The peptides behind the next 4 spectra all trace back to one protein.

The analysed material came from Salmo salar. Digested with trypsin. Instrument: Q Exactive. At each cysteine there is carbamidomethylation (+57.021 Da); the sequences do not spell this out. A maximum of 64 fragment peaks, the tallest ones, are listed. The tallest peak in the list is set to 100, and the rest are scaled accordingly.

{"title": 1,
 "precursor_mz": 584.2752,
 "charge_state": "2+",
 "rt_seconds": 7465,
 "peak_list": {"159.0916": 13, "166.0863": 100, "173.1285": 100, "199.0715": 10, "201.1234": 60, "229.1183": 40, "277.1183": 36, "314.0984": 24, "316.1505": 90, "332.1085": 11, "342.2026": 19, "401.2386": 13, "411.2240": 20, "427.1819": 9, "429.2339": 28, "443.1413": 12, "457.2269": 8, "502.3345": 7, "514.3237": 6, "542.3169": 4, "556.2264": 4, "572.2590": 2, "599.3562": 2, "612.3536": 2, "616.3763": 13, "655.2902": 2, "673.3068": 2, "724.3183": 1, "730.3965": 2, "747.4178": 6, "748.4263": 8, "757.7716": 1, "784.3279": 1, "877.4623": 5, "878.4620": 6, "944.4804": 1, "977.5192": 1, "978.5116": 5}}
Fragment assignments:
- y1, 166.0863
- b2, 201.1234
- b3, 316.1505
- b4, 429.2339
- b5, 542.3169
- y2-H2O, 277.1183
- b4-H2O, 411.2240
- a2, 173.1285
- a4, 401.2386
- a5, 514.3237
- ID internal, 229.1183
- DDT-H2O internal, 314.0984
- DDT internal, 332.1085
- IDL internal, 342.2026
- DLLD internal, 457.2269
Putative peptide: SIDLLDDTEF
Confidence: 98%
Also possible: none

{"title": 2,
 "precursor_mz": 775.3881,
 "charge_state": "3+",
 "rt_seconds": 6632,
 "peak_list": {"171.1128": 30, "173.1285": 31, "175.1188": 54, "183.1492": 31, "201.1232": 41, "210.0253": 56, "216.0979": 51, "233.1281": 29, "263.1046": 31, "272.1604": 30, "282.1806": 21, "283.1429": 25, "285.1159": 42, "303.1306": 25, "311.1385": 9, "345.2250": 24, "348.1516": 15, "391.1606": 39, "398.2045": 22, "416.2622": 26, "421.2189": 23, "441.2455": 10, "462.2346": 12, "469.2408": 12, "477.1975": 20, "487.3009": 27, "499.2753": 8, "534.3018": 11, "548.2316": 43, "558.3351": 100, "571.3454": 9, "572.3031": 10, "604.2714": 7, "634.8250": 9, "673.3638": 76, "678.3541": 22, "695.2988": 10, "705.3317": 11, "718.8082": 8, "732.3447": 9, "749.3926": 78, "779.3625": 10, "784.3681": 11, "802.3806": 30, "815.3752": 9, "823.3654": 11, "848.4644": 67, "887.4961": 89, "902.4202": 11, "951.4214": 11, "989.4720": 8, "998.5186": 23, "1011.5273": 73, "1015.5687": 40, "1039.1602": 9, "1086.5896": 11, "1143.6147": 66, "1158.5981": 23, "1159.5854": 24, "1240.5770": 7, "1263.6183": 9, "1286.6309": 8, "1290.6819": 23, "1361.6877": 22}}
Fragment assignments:
- y1, 175.1188
- y3, 345.2250
- y4, 416.2622
- y5, 487.3009
- y6, 558.3351
- y7, 673.3638
- y9, 887.4961
- y11, 1086.5896
- y12, 1143.6147
- y13, 1290.6819
- y20 2+, 1011.5273
- b2, 216.0979
- b3, 303.1306
- y10-H2O 2+, 499.2753
- b4-H2O, 398.2045
- b5-H2O, 469.2408
- AV internal, 171.1128
- SL-CO internal, 173.1285
- SL internal, 201.1232
- SLA internal, 272.1604
- LAP internal, 282.1806
- PYSE internal, 477.1975
Putative peptide: SQSLAPYSEAFGAQLTDAAAAVR
Confidence: 99%
Also possible: none

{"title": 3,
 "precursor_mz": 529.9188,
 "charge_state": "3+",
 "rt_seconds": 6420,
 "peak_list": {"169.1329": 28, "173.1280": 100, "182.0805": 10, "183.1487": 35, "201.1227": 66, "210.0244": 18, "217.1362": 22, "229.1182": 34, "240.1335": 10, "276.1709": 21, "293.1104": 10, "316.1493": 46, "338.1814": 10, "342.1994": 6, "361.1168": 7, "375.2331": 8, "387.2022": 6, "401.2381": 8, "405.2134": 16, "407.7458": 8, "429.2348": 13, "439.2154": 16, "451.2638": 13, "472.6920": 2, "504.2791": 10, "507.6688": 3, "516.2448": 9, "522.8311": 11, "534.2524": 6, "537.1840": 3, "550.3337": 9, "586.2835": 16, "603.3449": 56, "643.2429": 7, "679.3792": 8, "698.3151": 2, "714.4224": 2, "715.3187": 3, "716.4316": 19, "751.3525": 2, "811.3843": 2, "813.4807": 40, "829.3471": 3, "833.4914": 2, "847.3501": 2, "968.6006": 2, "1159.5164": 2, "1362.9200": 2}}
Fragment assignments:
- y1, 182.0805
- y3, 439.2154
- y4, 586.2835
- y5, 715.3187
- y9, 1159.5164
- b2, 201.1227
- b3, 316.1493
- b4, 429.2348
- y2-H2O, 293.1104
- y5-NH3, 698.3151
- a2, 173.1280
- a4, 401.2381
- IDL internal, 342.1994
- EFK-H2O internal, 387.2022
- EFK internal, 405.2134
- EFKE internal, 534.2524
Putative peptide: SIDLLDDTEFKEY
Confidence: 99%
Also possible: none

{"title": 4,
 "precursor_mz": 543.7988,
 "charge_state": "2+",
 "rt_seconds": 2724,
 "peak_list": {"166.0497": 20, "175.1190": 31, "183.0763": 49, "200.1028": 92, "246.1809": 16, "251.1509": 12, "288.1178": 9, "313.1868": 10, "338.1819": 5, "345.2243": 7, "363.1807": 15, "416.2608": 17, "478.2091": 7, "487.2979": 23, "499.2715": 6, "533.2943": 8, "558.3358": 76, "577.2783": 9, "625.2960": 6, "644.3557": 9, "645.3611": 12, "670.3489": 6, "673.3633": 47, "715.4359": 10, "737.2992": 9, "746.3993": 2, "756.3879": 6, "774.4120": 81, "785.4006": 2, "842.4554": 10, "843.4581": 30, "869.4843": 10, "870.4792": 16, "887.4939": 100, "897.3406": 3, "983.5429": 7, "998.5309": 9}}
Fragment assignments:
- y1, 175.1190
- y3, 345.2243
- y4, 416.2608
- y5, 487.2979
- y6, 558.3358
- y7, 673.3633
- y8, 774.4120
- y9, 887.4939
- b2, 200.1028
- b3, 313.1868
- y9-H2O, 869.4843
- y10-NH3, 998.5309
- y10-H2O 2+, 499.2715
- b2-NH3, 183.0763
- TDA internal, 288.1178
Putative peptide: AQLTDAAAAVR
Confidence: 99%
Also possible: none

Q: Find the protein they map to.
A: Apolipoprotein A-I (APOA1, B5XBH3).

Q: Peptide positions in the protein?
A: SIDLLDDTEF (50-59), SIDLLDDTEFKEY (50-62), SQSLAPYSEAFGAQLTDAAAAVR (81-103), AQLTDAAAAVR (93-103).

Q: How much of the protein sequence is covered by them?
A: covered=36; length=262 residues; coverage=14%